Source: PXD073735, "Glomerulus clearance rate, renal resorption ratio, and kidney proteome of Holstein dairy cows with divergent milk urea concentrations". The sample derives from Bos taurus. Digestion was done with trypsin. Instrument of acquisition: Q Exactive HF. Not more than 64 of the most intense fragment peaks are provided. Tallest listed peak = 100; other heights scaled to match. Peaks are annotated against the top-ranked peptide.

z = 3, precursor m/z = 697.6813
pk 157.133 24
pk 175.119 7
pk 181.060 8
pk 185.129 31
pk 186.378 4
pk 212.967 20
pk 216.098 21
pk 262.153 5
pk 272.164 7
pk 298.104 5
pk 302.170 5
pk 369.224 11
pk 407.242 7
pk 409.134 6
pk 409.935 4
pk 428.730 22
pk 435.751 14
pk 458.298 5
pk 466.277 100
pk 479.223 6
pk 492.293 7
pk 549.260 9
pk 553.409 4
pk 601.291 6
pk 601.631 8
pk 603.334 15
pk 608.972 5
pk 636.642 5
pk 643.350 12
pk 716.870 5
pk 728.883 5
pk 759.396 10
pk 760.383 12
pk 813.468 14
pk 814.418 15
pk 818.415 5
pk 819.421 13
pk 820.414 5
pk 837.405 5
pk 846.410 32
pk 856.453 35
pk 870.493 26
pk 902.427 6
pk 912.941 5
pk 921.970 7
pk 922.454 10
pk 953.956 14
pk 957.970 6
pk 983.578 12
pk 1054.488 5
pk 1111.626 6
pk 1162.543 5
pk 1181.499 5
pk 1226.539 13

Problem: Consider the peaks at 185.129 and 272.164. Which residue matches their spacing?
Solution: A residue mass of 87.032, that of serine (S), matches the observed gap of 87.035.

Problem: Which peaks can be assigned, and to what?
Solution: y_1 (175.119); y_3 (369.224); y_4 (466.277); y_5 (603.334); y_5 2+ (302.170); y_7 (813.468); y_7 2+ (407.242); y_8 (870.493); y_8 2+ (435.751); y_9 (983.578); y_9 2+ (492.293); y_10 (1111.626); y_12 2+ (643.350); y_13 2+ (716.870); y_14 2+ (760.383); y_16 2+ (846.410); y_18 2+ (953.956); b_2 (185.129); b_3 (272.164); y_16-H2O 2+ (837.405); a_2 (157.133); internal SQ (216.098)

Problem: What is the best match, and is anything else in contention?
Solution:
1. LASQGDSM(ox)SSQLGPIHPPPR, confident

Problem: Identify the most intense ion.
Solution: m/z 466.277 is y_4: the last 4 residues (PPPR), charge 1+.

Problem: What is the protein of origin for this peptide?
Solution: Far upstream element-binding protein 2 (KHSRP, A0A3Q1NE05), residues 126 to 145.

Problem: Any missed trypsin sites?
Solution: No missed sites.